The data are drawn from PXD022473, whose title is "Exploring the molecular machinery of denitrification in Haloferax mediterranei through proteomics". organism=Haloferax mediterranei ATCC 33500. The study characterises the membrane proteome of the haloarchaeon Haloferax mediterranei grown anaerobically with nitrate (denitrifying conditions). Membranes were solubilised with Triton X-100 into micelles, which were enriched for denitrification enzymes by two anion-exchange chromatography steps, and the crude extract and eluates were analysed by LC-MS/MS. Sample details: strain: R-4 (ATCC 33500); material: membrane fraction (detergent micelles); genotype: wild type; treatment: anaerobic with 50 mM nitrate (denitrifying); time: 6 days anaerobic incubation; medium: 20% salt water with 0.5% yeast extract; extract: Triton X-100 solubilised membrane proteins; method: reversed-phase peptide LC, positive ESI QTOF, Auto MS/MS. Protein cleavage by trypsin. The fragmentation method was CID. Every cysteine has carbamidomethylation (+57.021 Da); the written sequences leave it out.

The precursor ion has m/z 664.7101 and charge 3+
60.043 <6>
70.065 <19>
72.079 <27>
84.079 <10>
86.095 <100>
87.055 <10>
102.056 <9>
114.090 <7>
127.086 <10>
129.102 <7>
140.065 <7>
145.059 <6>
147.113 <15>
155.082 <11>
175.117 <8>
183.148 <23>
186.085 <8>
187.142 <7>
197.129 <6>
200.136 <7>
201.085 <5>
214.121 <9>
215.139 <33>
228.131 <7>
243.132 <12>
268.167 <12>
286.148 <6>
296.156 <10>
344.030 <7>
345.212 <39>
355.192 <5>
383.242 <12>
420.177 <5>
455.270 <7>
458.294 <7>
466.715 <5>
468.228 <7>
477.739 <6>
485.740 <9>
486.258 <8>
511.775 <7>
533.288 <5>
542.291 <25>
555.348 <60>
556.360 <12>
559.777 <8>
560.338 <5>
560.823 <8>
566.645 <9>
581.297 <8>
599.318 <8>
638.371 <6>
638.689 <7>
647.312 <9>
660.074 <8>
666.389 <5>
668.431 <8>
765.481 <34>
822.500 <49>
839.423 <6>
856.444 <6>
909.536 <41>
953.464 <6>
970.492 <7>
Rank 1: EIANK[Carbamyl]TGVNLSGPIPLPTK
Match probability: 90%
Other candidates: n/a
Modifications: carbamylation on K5 | Mass error: +1.7 ppm | Matched intensity: 73% | Cleavages seen: 12 of 18 | Source protein: Small ribosomal subunit protein uS10 (rps10P, I3R1H4) | Residues: 25-43 | Taxon: Haloferax mediterranei
What each peak is:
m/z 147.11: y1
m/z 345.21: y3
m/z 458.29: y4
m/z 555.35: y5
m/z 668.43: y6
m/z 765.48: y7
m/z 383.24: y7 2+
m/z 822.50: y8
m/z 909.54: y9
m/z 455.27: y9 2+
m/z 243.13: b2
m/z 599.32: b5
m/z 856.44: b8
m/z 970.49: b9
m/z 542.29: b10 2+
m/z 129.10: y1-H2O
m/z 638.37: y13-NH3 2+
m/z 296.16: b3-H2O
m/z 581.30: b5-H2O
m/z 839.42: b8-NH3
m/z 953.46: b9-NH3
m/z 533.29: b10-H2O 2+
m/z 102.06: a1
m/z 215.14: a2
m/z 127.09: internal-GP-CO
m/z 145.06: internal-SG
m/z 155.08: internal-GP
m/z 186.09: internal-AN
m/z 228.13: internal-NL
m/z 286.15: internal-NK[Carbamyl]
m/z 70.07: immonium P
m/z 72.08: immonium V
m/z 86.10: immonium L/I
m/z 87.06: immonium N